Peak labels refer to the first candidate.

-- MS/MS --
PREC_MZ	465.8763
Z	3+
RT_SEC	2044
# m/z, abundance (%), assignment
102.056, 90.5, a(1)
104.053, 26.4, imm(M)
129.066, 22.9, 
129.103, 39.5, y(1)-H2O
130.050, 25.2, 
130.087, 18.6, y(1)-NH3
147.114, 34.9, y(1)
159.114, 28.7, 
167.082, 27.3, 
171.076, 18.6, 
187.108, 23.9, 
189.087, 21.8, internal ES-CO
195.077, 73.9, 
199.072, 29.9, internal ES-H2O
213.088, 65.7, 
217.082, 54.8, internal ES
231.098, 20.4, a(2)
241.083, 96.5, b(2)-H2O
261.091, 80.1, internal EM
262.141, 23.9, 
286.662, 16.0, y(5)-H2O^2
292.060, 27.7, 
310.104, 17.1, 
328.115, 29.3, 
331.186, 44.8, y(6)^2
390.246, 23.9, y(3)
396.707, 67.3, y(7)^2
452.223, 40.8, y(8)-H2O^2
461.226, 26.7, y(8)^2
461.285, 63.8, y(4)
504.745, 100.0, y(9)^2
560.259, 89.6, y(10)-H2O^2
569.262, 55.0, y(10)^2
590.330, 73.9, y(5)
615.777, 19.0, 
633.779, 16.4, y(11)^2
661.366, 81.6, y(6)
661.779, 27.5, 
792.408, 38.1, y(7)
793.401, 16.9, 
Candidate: EEESEMAEASRK
Probability correct: 99%
Chemical formula: C54H90N16O25S
Error: +6.2 ppm
Matched intensity: 74%
From protein: Transmembrane and coiled-coil domain-containing protein 4 (TMCO4, Q5TGY1)
Measured neutral mass: 1394.607 Da
Order not fixed by the main ion series: S10-R11

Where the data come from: Taxonomy: Homo sapiens. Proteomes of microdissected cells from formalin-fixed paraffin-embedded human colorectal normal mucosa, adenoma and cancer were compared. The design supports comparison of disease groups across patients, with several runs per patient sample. Recorded for this sample: material: colorectal tissue, microdissected cells (FFPE); clinical group: adenoma. Proteolytic enzyme: trypsin. For these spectra the fragmentation method was HCD.